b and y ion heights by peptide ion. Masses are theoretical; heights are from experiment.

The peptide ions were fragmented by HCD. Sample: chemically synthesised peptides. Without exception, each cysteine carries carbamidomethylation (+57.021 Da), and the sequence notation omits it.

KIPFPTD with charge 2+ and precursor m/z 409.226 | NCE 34
> 134.045 42 = y1
> 235.092 44 = y2
> 242.186 23 = b2
> 332.145 100 = y3
> 339.239 14 = b3
> 479.214 14 = y4
> 486.307 86 = b4
> 576.266 4 = y5
> 583.360 2 = b5

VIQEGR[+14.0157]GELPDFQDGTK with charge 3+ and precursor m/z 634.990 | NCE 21
> 213.160 18 = b2
> 305.182 1 = y3
> 341.218 4 = b3
> 442.235 9 = b8^2
> 454.211 42 = y8^2
> 470.261 2 = b4
> 498.777 22 = b9^2
> 510.753 5 = y9^2
> 547.304 2 = b10^2
> 604.817 1 = b11^2
> 695.336 2 = y6
> 717.355 9 = y13^2
> 781.876 18 = y14^2
> 810.363 3 = y7
> 845.905 100 = y15^2
> 883.463 7 = b8
> 902.447 6 = y16^2
> 907.416 28 = y8
> 996.547 17 = b9
> 1020.500 2 = y9

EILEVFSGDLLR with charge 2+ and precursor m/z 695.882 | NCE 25
> 175.119 3 = y1
> 243.134 50 = b2
> 288.203 3 = y2
> 356.218 12 = b3
> 401.287 4 = y3
> 453.756 2 = y8^2
> 485.261 23 = b4
> 516.314 3 = y4
> 518.277 2 = y9^2
> 573.336 21 = y5
> 574.819 12 = y10^2
> 584.329 15 = b5
> 660.367 39 = y6
> 731.397 3 = b6
> 807.436 100 = y7
> 818.429 3 = b7
> 906.504 56 = y8
> 1035.547 38 = y9
> 1148.631 31 = y10

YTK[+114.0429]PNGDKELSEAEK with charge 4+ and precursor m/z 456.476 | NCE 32
> 147.113 92 = y1
> 265.118 37 = b2
> 276.155 32 = y2
> 347.193 82 = y3
> 467.248 20 = y8^2
> 476.235 54 = y4
> 507.256 58 = b3
> 520.262 13 = y13^3
> 553.272 45 = y10^2
> 563.267 100 = y5
> 610.294 39 = y11^2
> 658.820 97 = y12^2
> 676.351 45 = y6
> 805.394 42 = y7
> 933.489 12 = y8
> 1105.537 11 = y10

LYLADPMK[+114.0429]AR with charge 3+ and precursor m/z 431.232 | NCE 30
> 175.119 13 = y1
> 246.156 22 = y2
> 277.155 46 = b2
> 310.171 1 = y4^2
> 358.697 100 = y5^2
> 390.239 6 = b3
> 416.211 10 = y6^2
> 451.729 3 = y7^2
> 461.276 2 = b4
> 488.294 66 = y3
> 508.271 2 = y8^2
> 576.303 8 = b5
> 619.334 38 = y4
> 673.356 2 = b6
> 716.387 91 = y5
> 831.414 30 = y6
> 902.451 28 = y7
> 1015.535 1 = y8

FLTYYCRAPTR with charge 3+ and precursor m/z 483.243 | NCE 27
> 175.119 1 = y1
> 261.160 6 = b2
> 462.229 5 = y7^2
> 543.761 12 = y8^2
> 594.285 100 = y9^2
> 650.827 16 = y10^2

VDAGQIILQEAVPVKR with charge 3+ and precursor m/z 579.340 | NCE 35
> 175.119 18 = y1
> 215.103 64 = b2
> 250.171 11 = y4^2
> 286.140 9 = b3
> 299.705 1 = y5^2
> 303.214 5 = y2
> 343.161 3 = b4
> 399.745 1 = y7^2
> 402.282 3 = y3
> 463.775 9 = y8^2
> 471.220 8 = b5
> 499.335 100 = y4
> 520.317 17 = y9^2
> 576.859 14 = y10^2
> 584.304 9 = b6
> 598.404 18 = y5
> 633.401 11 = y11^2
> 669.441 35 = y6
> 697.388 5 = b7
> 725.941 7 = y13^2
> 761.459 8 = y14^2
> 781.451 1 = b15^2
> 798.483 39 = y7
> 810.472 3 = b8
> 818.973 8 = y15^2
> 926.542 41 = y8
> 938.531 1 = b9
> 1039.626 44 = y9
> 1152.710 22 = y10
> 1265.794 6 = y11

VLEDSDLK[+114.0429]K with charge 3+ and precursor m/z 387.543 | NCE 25
> 147.113 26 = y1
> 213.160 60 = b2
> 251.671 2 = y3^2
> 342.202 5 = b3
> 352.701 9 = y5^2
> 389.251 54 = y2
> 410.214 7 = y6^2
> 457.229 10 = b4
> 474.735 11 = y7^2
> 502.335 39 = y3
> 531.277 25 = y8^2
> 544.261 1 = b5
> 617.362 27 = y4
> 659.288 8 = b6
> 704.394 53 = y5
> 819.421 100 = y6
> 948.463 30 = y7

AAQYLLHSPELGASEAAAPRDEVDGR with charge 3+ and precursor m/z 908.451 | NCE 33
> 136.074 3 = Y immonium
> 143.081 5 = b2
> 175.119 16 = y1
> 232.140 100 = y2
> 271.140 33 = b3
> 347.167 10 = y3
> 434.203 23 = b4
> 446.236 7 = y4
> 547.287 20 = b5
> 575.278 13 = y5
> 578.789 6 = y11^2
> 660.372 8 = b6
> 690.305 4 = y6
> 750.856 5 = y15^2
> 797.430 9 = b7
> 807.398 9 = y16^2
> 855.428 4 = b17^2
> 884.462 11 = b8
> 920.445 45 = y18^2
> 943.459 5 = y8
> 963.961 38 = y19^2
> 1032.491 30 = y20^2
> 1089.033 11 = y21^2
> 1110.558 3 = b10
> 1145.575 6 = y22^2

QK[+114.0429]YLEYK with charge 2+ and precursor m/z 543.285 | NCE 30
> 147.113 43 = y1
> 310.176 100 = y2
> 371.204 6 = b2
> 439.219 29 = y3
> 479.256 2 = y6^2
> 552.303 24 = y4
> 715.366 55 = y5
> 776.394 4 = b5
> 939.457 3 = b6
> 957.504 5 = y6

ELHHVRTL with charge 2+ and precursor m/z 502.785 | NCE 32
> 132.102 4 = y1
> 233.150 1 = y2
> 243.134 1 = b2
> 313.193 21 = y5^2
> 380.193 23 = b3
> 381.722 76 = y6^2
> 386.714 5 = b6^2
> 389.251 13 = y3
> 437.238 16 = b7^2
> 438.264 7 = y7^2
> 488.319 41 = y4
> 517.252 4 = b4
> 616.320 2 = b5
> 625.378 100 = y5
> 762.437 24 = y6